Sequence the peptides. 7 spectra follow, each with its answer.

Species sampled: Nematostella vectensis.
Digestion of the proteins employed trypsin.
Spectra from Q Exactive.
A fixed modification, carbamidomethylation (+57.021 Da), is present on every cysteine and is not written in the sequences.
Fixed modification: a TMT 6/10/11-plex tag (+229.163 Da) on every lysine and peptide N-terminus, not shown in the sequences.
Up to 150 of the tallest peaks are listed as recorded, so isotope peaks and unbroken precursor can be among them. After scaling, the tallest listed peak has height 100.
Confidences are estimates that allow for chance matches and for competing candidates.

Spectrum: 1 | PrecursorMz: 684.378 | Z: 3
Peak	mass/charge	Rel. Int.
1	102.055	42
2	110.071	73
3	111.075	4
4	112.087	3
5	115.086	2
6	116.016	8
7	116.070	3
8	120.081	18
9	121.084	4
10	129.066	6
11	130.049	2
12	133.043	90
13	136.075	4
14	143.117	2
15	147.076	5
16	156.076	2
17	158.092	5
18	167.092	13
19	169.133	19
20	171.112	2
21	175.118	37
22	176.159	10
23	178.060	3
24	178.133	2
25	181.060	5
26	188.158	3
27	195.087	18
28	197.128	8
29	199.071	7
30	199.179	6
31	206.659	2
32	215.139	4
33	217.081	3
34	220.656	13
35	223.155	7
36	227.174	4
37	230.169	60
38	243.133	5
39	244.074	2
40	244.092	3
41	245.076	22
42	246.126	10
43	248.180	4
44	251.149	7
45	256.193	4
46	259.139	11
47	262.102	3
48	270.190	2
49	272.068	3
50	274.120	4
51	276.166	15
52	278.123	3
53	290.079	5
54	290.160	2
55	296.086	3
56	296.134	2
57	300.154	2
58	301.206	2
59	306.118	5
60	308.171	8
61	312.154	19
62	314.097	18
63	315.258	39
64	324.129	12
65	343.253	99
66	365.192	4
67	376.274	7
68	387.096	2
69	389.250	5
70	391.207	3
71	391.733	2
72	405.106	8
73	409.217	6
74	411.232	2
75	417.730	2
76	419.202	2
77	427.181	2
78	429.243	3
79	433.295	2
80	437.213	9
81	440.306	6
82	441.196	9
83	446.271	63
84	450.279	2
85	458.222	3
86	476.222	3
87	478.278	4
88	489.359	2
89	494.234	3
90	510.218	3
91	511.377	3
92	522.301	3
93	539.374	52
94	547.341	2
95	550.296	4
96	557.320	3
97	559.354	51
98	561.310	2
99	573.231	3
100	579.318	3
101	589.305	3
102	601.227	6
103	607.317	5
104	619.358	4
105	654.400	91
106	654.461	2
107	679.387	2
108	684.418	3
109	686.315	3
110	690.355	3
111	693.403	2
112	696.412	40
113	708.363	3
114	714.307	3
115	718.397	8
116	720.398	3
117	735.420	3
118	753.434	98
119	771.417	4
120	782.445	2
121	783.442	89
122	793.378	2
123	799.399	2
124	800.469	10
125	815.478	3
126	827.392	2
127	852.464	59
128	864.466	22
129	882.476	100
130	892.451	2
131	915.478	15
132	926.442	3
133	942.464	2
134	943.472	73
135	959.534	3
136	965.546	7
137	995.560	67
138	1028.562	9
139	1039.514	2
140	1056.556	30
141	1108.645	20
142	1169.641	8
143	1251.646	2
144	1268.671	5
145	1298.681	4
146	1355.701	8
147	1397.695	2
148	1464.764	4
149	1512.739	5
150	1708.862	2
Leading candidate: IPVDECLLEGHLGITR - high
Source protein: ubiquitinyl hydrolase 1 (NEMVEDRAFT_v1g172156, A7SMM5)
Measured neutral mass: 2050.112 Da
Peak assignments: {"102.055": "imm E", "110.071": "imm H", "111.075": "imm H iso1", "112.087": "imm R-NH3", "133.043": "imm C(cam)", "143.117": "internal-LG-CO", "158.092": "y1-NH3", "167.092": "internal-GH-CO", "169.133": "internal-PV-CO", "171.112": "internal-LG", "175.118": "y1", "195.087": "internal-GH", "197.128": "internal-PV", "199.179": "internal-LL-CO", "215.139": "internal-IT", "217.081": "internal-DE-CO", "223.155": "internal-HL-CO", "227.174": "internal-LL", "230.169": "intact tag", "243.133": "internal-LE", "245.076": "internal-DE", "246.126": "internal-CL-CO", "251.149": "internal-HL", "259.139": "y2-NH3", "272.068": "internal-EC-H2O", "274.120": "internal-CL", "276.166": "y2", "290.079": "internal-EC", "300.154": "internal-LEG", "306.118": "internal-EGH-H2O", "308.171": "internal-GHL", "312.154": "internal-PVD", "315.258": "a1", "324.129": "internal-EGH", "343.253": "b1", "365.192": "internal-GHLG", "387.096": "internal-DEC-H2O", "389.250": "y3", "405.106": "internal-DEC", "429.243": "y4-NH3", "437.213": "internal-LEGH", "440.306": "b2", "441.196": "internal-PVDE", "446.271": "y4", "511.377": "a3", "539.374": "b3", "559.354": "y5", "601.227": "internal-PVDEC", "654.400": "b4", "679.387": "y6-NH3", "690.355": "y12-H2O++", "696.412": "y6", "714.307": "internal-PVDECL", "735.420": "y7-H2O", "753.434": "y7", "783.442": "b5", "864.466": "y8-H2O", "882.476": "y8", "915.478": "a6", "943.472": "b6", "995.560": "y9", "1028.562": "a7", "1056.556": "b7", "1108.645": "y10", "1169.641": "b8", "1251.646": "y11-NH3", "1268.671": "y11", "1298.681": "b9", "1355.701": "b10", "1512.739": "y13", "1708.862": "y15"}

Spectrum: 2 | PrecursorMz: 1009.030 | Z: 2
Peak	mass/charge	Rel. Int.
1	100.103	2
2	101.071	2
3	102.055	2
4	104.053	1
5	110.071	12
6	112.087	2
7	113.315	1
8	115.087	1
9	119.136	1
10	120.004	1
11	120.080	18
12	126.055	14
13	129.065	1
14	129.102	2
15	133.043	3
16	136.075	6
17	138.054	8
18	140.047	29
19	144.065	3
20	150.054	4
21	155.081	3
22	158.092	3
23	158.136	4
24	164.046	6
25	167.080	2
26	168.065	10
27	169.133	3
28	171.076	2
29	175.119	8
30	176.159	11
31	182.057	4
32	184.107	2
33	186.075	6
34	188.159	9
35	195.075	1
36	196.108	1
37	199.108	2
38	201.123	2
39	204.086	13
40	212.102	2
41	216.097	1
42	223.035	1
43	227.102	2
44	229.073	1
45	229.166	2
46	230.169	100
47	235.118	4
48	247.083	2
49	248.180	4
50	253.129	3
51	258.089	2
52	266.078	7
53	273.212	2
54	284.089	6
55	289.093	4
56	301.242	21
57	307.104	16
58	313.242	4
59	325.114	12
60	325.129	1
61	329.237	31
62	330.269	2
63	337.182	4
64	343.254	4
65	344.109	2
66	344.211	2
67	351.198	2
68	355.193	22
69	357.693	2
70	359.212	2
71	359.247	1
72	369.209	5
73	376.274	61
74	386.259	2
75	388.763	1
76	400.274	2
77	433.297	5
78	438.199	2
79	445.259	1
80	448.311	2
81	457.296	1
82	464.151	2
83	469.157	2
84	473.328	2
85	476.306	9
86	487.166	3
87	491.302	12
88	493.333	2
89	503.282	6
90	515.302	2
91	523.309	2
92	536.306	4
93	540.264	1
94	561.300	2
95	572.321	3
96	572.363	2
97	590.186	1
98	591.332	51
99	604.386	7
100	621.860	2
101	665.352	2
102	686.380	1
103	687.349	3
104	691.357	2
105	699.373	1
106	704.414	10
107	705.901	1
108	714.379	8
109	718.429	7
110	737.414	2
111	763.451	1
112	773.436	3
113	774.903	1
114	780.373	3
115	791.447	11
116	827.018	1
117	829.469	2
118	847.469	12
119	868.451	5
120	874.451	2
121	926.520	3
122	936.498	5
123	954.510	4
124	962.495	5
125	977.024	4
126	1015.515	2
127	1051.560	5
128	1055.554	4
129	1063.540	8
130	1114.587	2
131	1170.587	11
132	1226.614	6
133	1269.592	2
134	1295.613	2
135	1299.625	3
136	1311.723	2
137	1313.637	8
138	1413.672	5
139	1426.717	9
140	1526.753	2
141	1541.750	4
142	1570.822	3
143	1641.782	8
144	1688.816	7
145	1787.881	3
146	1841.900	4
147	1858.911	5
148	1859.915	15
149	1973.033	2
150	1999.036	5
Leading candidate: VFDLSYTDENLDK - high
Source protein: TBC1 domain family member 24 (NEMVEDRAFT_v1g245294, A7SHF6)
Measured neutral mass: 2016.045 Da
Peak assignments: {"102.055": "imm E", "120.080": "imm F", "136.075": "imm Y", "201.123": "internal-LS", "230.169": "intact tag", "301.242": "a1", "329.237": "b1", "359.247": "y1-NH3", "376.274": "y1", "448.311": "a2", "476.306": "b2", "491.302": "y2", "591.332": "b3", "604.386": "y3", "704.414": "b4", "718.429": "y4", "763.451": "a5", "773.436": "b5-H2O", "791.447": "b5", "847.469": "y5", "926.520": "a6", "936.498": "b6-H2O", "954.510": "b6", "962.495": "y6", "1055.554": "b7", "1063.540": "y7", "1170.587": "b8", "1226.614": "y8", "1299.625": "b9", "1313.637": "y9", "1413.672": "b10", "1426.717": "y10", "1526.753": "b11", "1541.750": "y11", "1641.782": "b12", "1688.816": "y12"}

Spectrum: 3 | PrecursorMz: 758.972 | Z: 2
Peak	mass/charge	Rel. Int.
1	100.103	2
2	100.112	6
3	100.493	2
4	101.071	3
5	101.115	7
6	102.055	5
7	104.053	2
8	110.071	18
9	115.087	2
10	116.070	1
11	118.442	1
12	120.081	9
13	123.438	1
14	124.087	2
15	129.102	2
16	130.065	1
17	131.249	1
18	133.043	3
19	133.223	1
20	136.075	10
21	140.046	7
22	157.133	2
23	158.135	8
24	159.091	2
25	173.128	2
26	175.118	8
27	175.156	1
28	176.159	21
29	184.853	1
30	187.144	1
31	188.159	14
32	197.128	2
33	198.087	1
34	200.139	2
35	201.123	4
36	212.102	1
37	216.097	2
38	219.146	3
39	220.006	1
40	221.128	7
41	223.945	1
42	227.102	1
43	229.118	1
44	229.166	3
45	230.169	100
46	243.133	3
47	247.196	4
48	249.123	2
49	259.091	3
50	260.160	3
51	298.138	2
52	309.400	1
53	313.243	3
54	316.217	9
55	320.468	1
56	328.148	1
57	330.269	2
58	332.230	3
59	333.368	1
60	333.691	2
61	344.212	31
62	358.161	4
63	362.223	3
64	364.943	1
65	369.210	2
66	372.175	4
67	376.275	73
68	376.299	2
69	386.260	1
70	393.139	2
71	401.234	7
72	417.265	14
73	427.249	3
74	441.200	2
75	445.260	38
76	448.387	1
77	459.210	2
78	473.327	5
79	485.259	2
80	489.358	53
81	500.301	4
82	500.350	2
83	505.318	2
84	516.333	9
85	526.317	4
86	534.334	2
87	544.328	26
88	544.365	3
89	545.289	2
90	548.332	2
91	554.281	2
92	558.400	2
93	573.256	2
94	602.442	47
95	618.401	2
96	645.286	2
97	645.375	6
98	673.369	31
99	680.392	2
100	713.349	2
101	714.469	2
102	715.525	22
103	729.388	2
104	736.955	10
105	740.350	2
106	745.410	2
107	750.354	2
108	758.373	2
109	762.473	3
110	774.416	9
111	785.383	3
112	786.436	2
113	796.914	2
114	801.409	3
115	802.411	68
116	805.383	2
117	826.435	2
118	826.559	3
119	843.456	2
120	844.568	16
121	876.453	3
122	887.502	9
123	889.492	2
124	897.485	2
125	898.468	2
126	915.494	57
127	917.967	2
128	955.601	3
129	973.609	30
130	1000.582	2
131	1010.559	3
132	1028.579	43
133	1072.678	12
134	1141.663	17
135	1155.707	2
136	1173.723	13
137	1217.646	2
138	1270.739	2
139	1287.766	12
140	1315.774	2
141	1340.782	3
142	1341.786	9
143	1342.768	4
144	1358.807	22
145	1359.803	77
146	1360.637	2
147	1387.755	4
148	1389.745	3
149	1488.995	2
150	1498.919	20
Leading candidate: NTVEEIILK - high
Source protein: Chromodomain-helicase-DNA-binding protein 1-like protein (NEMVEDRAFT_v1g135257, A7SWF7)
Measured neutral mass: 1515.929 Da
Peak assignments: {"102.055": "imm E", "173.128": "internal-TV-CO", "201.123": "internal-TV", "229.118": "internal-VE", "230.169": "intact tag", "243.133": "internal-EI", "259.091": "internal-EE", "316.217": "a1", "344.212": "b1", "358.161": "internal-VEE", "372.175": "internal-EEI", "376.275": "y1", "417.265": "a2", "427.249": "b2-H2O", "445.260": "b2", "459.210": "internal-TVEE", "485.259": "internal-EEII", "489.358": "y2", "516.333": "a3", "526.317": "b3-H2O", "544.328": "b3", "602.442": "y3", "645.375": "a4", "673.369": "b4", "715.525": "y4", "774.416": "a5", "785.383": "b5-NH3", "802.411": "b5", "826.559": "y5-H2O", "844.568": "y5", "887.502": "a6", "897.485": "b6-H2O", "898.468": "b6-NH3", "915.494": "b6", "955.601": "y6-H2O", "973.609": "y6", "1000.582": "a7", "1010.559": "b7-H2O", "1028.579": "b7", "1072.678": "y7", "1141.663": "b8", "1155.707": "y8-H2O", "1173.723": "y8"}

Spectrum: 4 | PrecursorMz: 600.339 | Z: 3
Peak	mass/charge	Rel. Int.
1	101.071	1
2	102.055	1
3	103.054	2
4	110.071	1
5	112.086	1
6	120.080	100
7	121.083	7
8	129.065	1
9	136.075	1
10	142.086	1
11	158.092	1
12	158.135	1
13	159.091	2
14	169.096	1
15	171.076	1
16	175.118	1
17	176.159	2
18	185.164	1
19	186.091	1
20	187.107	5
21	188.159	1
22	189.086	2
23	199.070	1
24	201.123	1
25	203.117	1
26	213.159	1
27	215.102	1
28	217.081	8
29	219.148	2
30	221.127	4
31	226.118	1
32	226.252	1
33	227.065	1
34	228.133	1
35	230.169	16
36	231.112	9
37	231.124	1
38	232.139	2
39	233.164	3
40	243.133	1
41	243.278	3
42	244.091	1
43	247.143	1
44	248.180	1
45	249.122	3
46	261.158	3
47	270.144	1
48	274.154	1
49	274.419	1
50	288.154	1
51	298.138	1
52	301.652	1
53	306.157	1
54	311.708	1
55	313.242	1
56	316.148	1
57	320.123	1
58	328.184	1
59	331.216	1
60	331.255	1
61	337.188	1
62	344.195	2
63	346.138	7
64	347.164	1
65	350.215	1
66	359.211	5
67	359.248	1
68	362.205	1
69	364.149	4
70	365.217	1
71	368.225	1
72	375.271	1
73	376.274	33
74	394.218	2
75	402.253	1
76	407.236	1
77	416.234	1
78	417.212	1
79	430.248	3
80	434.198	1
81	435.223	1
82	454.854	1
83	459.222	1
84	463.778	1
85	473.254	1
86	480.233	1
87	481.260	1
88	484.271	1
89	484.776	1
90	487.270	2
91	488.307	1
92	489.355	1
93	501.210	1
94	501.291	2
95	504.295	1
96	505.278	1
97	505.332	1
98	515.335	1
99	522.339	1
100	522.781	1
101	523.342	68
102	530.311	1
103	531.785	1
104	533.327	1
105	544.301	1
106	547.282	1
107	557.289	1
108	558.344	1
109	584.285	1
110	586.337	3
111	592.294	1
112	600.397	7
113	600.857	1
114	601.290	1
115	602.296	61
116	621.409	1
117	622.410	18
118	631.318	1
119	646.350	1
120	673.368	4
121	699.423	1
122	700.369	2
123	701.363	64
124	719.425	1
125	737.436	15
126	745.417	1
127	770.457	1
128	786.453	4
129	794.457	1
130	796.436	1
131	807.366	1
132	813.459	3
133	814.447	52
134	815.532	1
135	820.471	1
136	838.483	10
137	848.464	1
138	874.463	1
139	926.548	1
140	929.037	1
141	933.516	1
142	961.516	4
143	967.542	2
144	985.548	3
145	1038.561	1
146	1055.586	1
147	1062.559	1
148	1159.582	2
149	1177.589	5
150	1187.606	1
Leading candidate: EAGDVLFTDVFK - high
Source protein: RRM domain-containing protein (NEMVEDRAFT_v1g202761, A7RVI6)
Measured neutral mass: 1797.995 Da
Peak assignments: {"101.071": "internal-AG-CO", "102.055": "imm E", "120.080": "imm F", "121.083": "imm F iso1", "129.065": "internal-AG", "185.164": "internal-VL-CO", "187.107": "internal-DV-CO", "189.086": "internal-TD-CO", "199.070": "internal-TD-H2O", "213.159": "internal-VL", "215.102": "internal-DV", "217.081": "internal-TD", "219.148": "internal-VF-CO", "221.127": "internal-FT-CO", "230.169": "intact tag", "231.112": "internal-FT-H2O", "233.164": "internal-LF-CO", "244.091": "internal-AGD", "247.143": "internal-VF", "249.122": "internal-FT", "261.158": "internal-LF", "298.138": "internal-TDV-H2O", "311.708": "y3++", "316.148": "internal-TDV", "328.184": "internal-DVL", "331.216": "a1", "344.195": "internal-LFT-H2O", "346.138": "internal-FTD-H2O", "359.211": "b1", "359.248": "y1-NH3", "362.205": "internal-LFT", "364.149": "internal-FTD", "376.274": "y1", "402.253": "a2", "430.248": "b2", "484.271": "y6-H2O++", "487.270": "b3", "505.332": "y2-H2O", "523.342": "y2", "584.285": "b4-H2O", "602.296": "b4", "622.410": "y3", "673.368": "a5", "701.363": "b5", "719.425": "y4-H2O", "737.436": "y4", "786.453": "a6", "796.436": "b6-H2O", "814.447": "b6", "820.471": "y5-H2O", "838.483": "y5", "933.516": "a7", "961.516": "b7", "967.542": "y6-H2O", "985.548": "y6", "1062.559": "b8", "1159.582": "b9-H2O", "1177.589": "b9"}

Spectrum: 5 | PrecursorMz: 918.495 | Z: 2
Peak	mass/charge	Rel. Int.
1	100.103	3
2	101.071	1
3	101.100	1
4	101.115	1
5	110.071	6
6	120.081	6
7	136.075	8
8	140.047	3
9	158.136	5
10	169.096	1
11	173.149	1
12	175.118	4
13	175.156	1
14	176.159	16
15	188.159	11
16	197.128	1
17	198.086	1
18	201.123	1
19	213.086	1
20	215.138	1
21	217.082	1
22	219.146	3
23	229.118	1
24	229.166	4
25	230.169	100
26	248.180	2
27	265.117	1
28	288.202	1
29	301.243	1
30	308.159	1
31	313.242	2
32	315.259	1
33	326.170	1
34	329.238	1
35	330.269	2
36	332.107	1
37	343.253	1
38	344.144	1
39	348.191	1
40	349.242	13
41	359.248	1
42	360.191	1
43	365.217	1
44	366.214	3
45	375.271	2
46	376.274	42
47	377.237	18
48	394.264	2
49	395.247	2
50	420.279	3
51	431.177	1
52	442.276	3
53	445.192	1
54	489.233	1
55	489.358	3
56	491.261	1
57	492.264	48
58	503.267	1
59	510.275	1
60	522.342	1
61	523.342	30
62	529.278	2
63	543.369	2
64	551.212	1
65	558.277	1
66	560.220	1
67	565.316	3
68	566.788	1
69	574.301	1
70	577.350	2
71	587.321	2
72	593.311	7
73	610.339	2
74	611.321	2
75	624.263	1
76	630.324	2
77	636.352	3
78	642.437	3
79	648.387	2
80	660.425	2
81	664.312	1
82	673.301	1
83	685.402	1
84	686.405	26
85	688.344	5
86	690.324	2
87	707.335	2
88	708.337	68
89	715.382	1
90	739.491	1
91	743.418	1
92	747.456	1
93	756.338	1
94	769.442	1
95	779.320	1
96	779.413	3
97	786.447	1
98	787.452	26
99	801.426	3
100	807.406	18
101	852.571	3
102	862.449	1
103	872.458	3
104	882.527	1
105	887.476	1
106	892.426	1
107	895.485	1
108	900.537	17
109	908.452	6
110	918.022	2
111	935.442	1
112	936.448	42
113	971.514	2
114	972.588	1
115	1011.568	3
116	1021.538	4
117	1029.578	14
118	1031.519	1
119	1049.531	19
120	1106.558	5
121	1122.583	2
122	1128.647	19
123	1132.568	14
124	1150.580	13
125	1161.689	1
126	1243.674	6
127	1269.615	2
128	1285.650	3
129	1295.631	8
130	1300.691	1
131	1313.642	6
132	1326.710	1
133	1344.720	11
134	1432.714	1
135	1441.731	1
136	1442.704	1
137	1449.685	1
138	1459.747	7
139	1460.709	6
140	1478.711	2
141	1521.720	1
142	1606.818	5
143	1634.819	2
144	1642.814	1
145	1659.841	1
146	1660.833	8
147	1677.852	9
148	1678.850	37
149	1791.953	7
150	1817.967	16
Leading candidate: FDTDVELTYFK - high
Source protein: Cytoplasmic aconitate hydratase (NEMVEDRAFT_v1g93721, A7RU37)
Measured neutral mass: 1834.975 Da
Peak assignments: {"120.081": "imm F", "136.075": "imm Y", "197.128": "internal-LT-H2O", "201.123": "internal-VE-CO", "215.138": "internal-LT", "217.082": "internal-DT", "229.118": "internal-VE", "230.169": "intact tag", "265.117": "internal-TY", "332.107": "internal-DTD", "344.144": "internal-DVE", "349.242": "a1", "359.248": "y1-NH3", "376.274": "y1", "377.237": "b1", "431.177": "internal-DTDV", "445.192": "internal-TDVE", "492.264": "b2", "523.342": "y2", "565.316": "a3", "593.311": "b3", "686.405": "y3", "690.324": "b4-H2O", "708.337": "b4", "769.442": "y4-H2O", "779.413": "a5", "787.452": "y4", "807.406": "b5", "882.527": "y5-H2O", "900.537": "y5", "908.452": "a6", "936.448": "b6", "1011.568": "y6-H2O", "1021.538": "a7", "1029.578": "y6", "1031.519": "b7-H2O", "1049.531": "b7", "1122.583": "a8", "1128.647": "y7", "1132.568": "b8-H2O", "1150.580": "b8", "1243.674": "y8", "1285.650": "a9", "1295.631": "b9-H2O", "1313.642": "b9", "1326.710": "y9-H2O", "1344.720": "y9", "1432.714": "a10", "1441.731": "y10-H2O", "1442.704": "b10-H2O", "1459.747": "y10", "1460.709": "b10"}

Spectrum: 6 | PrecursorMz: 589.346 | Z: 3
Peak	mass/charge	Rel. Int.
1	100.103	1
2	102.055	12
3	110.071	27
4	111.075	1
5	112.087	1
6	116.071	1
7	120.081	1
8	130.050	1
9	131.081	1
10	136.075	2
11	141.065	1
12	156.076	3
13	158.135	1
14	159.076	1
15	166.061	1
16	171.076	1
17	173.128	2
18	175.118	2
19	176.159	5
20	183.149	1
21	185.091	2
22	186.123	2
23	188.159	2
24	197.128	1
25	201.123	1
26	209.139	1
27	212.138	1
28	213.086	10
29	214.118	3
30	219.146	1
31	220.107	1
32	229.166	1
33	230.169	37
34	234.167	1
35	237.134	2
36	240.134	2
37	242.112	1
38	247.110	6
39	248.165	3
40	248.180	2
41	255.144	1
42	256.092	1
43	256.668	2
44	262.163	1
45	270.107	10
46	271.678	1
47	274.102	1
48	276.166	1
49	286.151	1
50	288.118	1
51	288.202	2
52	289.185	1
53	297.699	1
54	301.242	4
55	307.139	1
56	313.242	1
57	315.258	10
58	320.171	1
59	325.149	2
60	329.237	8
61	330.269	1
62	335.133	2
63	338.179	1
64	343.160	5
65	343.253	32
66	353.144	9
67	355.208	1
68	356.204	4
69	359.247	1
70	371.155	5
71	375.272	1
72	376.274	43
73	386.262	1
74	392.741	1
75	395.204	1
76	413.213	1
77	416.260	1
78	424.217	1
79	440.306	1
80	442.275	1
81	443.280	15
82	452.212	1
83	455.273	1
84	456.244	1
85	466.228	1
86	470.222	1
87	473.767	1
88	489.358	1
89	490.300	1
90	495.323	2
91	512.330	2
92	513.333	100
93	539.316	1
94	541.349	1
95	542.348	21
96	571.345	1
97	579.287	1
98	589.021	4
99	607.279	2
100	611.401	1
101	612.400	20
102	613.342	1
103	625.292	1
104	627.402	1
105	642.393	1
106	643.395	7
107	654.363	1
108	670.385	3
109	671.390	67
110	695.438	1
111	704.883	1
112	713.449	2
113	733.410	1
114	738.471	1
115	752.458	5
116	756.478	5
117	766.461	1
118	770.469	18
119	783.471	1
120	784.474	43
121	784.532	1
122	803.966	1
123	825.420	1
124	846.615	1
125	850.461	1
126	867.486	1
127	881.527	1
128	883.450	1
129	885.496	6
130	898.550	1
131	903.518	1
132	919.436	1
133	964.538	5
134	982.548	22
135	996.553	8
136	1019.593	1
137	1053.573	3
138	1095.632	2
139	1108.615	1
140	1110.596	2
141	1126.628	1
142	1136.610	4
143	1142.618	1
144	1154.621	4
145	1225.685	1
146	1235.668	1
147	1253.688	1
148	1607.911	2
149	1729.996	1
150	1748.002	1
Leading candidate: VNVELPDGTVHK - high
Source protein: DED domain-containing protein (NEMVEDRAFT_v1g238813, A7RJV4)
Measured neutral mass: 1765.016 Da
Peak assignments: {"102.055": "imm E", "110.071": "imm H", "111.075": "imm H iso1", "131.081": "internal-GT-CO", "141.065": "internal-GT-H2O", "159.076": "internal-GT", "173.128": "internal-TV-CO", "185.091": "internal-PD-CO", "186.123": "internal-NV-CO", "201.123": "internal-TV", "209.139": "internal-VH-CO", "213.086": "internal-PD", "214.118": "internal-NV", "230.169": "intact tag", "237.134": "internal-VH", "256.092": "internal-DGT-H2O", "270.107": "internal-PDG", "274.102": "internal-DGT", "301.242": "a1", "320.171": "internal-TVH-H2O", "325.149": "internal-NVE-H2O", "329.237": "b1", "338.179": "internal-TVH", "343.160": "internal-NVE", "359.247": "y1-NH3", "371.155": "internal-PDGT", "376.274": "y1", "395.204": "internal-GTVH", "443.280": "b2", "456.244": "internal-NVEL", "470.222": "internal-PDGTV", "495.323": "y2-H2O", "513.333": "y2", "539.316": "y8-H2O++", "542.348": "b3", "607.279": "internal-PDGTVH", "612.400": "y3", "643.395": "a4", "654.363": "b4-NH3", "671.390": "b4", "695.438": "y4-H2O", "713.449": "y4", "752.458": "y5-H2O", "756.478": "a5", "766.461": "b5-H2O", "770.469": "y5", "784.474": "b5", "867.486": "y6-H2O", "881.527": "b6", "885.496": "y6", "964.538": "y7-H2O", "982.548": "y7", "996.553": "b7", "1053.573": "b8", "1095.632": "y8", "1126.628": "a9", "1136.610": "b9-H2O", "1154.621": "b9", "1235.668": "b10-H2O", "1253.688": "b10"}

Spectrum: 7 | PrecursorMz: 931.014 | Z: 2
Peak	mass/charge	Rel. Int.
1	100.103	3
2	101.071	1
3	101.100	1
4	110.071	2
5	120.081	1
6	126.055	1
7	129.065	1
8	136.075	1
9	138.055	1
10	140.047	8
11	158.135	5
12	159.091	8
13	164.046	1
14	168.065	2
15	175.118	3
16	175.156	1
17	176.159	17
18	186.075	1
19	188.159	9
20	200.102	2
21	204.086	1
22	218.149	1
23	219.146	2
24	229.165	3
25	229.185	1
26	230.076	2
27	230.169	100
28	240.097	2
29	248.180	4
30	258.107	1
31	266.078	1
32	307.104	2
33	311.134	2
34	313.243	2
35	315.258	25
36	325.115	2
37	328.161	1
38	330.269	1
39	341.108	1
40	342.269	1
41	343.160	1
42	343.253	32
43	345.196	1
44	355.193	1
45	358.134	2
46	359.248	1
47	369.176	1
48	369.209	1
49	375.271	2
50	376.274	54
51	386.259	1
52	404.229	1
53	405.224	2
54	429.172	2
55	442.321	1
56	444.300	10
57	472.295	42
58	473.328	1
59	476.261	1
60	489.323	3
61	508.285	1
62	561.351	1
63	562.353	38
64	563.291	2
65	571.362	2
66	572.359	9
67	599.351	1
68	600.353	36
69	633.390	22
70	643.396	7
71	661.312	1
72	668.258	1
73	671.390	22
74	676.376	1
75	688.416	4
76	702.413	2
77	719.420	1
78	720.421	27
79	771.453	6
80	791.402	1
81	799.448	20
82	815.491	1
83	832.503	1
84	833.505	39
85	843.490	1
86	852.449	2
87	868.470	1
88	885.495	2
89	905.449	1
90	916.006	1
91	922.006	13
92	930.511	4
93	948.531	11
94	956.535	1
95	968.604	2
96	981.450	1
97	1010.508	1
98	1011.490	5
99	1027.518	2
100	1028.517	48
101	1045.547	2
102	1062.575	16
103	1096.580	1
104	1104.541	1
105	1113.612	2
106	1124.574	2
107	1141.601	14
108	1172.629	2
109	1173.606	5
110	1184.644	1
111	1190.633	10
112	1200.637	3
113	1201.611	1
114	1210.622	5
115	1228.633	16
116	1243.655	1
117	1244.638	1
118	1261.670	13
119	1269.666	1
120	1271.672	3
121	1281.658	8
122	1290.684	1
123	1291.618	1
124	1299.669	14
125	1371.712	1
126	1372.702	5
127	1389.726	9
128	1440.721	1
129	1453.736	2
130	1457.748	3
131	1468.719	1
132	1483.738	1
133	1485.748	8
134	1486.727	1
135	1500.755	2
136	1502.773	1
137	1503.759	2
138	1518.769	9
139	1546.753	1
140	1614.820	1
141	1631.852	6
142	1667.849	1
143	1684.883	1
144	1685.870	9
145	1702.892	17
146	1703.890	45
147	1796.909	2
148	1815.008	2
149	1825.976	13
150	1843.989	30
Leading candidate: LEQAQNDLSAWK - high
Source protein: Pre-mRNA-splicing regulator WTAP (NEMVEDRAFT_v1g239782, A7RPH4)
Measured neutral mass: 1860.013 Da
Peak assignments: {"101.071": "imm Q", "159.091": "imm W", "200.102": "internal-QA", "230.076": "internal-ND", "230.169": "intact tag", "240.097": "internal-EQ-H2O", "258.107": "internal-EQ", "315.258": "a1", "328.161": "internal-QAQ", "343.160": "internal-NDL", "343.253": "b1", "358.134": "internal-QND", "359.248": "y1-NH3", "376.274": "y1", "429.172": "internal-AQND", "444.300": "a2", "472.295": "b2", "562.353": "y2", "572.359": "a3", "600.353": "b3", "633.390": "y3", "643.396": "a4", "671.390": "b4", "702.413": "y4-H2O", "720.421": "y4", "771.453": "a5", "799.448": "b5", "815.491": "y5-H2O", "833.505": "y5", "922.006": "p-H2O++", "948.531": "y6", "1010.508": "b7-H2O", "1011.490": "b7-NH3", "1028.517": "b7", "1045.547": "y7-NH3", "1062.575": "y7", "1113.612": "a8", "1124.574": "b8-NH3", "1141.601": "b8", "1172.629": "y8-H2O", "1173.606": "y8-NH3", "1190.633": "y8", "1200.637": "a9", "1210.622": "b9-H2O", "1228.633": "b9", "1243.655": "y9-H2O", "1244.638": "y9-NH3", "1261.670": "y9", "1271.672": "a10", "1281.658": "b10-H2O", "1299.669": "b10", "1371.712": "y10-H2O", "1372.702": "y10-NH3", "1389.726": "y10", "1457.748": "a11", "1468.719": "b11-NH3", "1485.748": "b11", "1500.755": "y11-H2O", "1518.769": "y11"}